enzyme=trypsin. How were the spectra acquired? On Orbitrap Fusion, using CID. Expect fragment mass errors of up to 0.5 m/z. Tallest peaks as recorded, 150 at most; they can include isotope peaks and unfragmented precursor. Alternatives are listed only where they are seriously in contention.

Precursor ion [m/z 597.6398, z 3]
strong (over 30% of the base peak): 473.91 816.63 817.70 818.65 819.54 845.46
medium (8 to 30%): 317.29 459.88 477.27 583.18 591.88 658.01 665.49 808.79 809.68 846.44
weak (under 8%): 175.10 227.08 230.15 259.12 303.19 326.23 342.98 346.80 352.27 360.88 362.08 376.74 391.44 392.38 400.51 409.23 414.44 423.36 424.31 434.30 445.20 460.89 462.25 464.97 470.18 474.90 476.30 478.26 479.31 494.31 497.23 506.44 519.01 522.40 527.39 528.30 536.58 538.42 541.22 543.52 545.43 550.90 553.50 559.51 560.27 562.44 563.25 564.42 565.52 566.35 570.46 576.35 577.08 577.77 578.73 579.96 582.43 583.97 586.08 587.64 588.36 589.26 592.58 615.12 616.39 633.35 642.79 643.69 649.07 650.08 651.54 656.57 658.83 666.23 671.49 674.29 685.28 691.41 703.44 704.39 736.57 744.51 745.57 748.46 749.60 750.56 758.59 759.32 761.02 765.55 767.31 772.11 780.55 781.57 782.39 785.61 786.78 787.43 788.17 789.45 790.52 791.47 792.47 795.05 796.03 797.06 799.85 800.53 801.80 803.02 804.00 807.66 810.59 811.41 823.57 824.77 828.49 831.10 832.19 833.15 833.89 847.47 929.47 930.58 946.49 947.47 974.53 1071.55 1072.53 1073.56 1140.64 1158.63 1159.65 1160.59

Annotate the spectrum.
563.25 is y4, 845.46 is y7, 423.36 is y7^2, 1071.55 is y9, 536.58 is y9^2, 1158.63 is y10, 579.96 is y10^2, 658.01 is y11^2, 477.27 is b2, 317.29 is b3^2, 817.70 is b5, 473.91 is b6^2, 665.49 is b10^2, 758.59 is b11^2, 808.79 is b12^2, 703.44 is b4-17, 591.88 is prec-18^3, 478.26 is b2 isotope, 704.39 is b4-17 isotope, 846.44 is y7 isotope, 1072.53 is y9 isotope, 1159.65 is y10 isotope

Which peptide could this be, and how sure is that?
[TMTpro]-GDRSPEPGQTWTR 99%

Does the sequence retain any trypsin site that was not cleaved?
Missed sites: 1, after R3.